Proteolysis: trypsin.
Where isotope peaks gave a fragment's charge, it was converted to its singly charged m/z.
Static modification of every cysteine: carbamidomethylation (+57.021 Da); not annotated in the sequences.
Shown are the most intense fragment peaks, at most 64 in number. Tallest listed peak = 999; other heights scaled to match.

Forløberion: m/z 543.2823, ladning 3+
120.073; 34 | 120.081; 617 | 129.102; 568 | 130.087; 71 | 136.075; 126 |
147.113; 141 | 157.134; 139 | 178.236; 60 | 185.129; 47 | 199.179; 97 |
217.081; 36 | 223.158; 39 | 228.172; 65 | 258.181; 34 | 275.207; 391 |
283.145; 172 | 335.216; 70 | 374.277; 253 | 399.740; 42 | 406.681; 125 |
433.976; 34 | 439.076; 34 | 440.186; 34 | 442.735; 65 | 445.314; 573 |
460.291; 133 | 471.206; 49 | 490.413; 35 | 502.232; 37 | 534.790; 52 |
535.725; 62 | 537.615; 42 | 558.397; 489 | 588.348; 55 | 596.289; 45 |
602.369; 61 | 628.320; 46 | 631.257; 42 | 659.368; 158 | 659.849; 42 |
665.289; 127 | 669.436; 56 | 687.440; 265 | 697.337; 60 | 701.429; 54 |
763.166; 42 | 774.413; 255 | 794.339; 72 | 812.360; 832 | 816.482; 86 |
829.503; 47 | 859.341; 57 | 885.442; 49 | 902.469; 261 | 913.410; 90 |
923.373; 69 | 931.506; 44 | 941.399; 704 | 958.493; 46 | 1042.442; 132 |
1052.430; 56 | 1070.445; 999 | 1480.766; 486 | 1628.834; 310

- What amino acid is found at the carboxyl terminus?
  Lysine (K).

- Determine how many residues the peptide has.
  The peptide is 13 residues long.

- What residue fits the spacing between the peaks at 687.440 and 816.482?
  The gap equals 129.042 and corresponds to glutamate (E), which has a residue mass of 129.043.

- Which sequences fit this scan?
  FYRETDEELAVKK
Match confidence: firm, 99%

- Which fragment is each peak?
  {"F immonium": 120.081, "y1-H2O": 129.102, "y1-NH3": 130.087, "Y immonium": 136.075, "y1": 147.113, "internal LA-CO": 157.134, "internal LA": 185.129, "internal TD": 217.081, "y4++": 223.158, "internal VK": 228.172, "y2-NH3": 258.181, "y2": 275.207, "a2": 283.145, "y6-H2O++": 335.216, "y3": 374.277, "y7-H2O++": 399.740, "b6++": 406.681, "y4": 445.314, "b7++": 471.206, "b8++": 535.725, "y5": 558.397, "b4": 596.289, "y6-H2O": 669.436, "y6": 687.440, "b5": 697.337, "b6-H2O": 794.339, "b6": 812.360, "y7": 816.482, "a7": 913.410, "y8": 931.506, "b7": 941.399, "a8": 1042.442, "b8-H2O": 1052.430, "b8": 1070.445, "y12": 1480.766}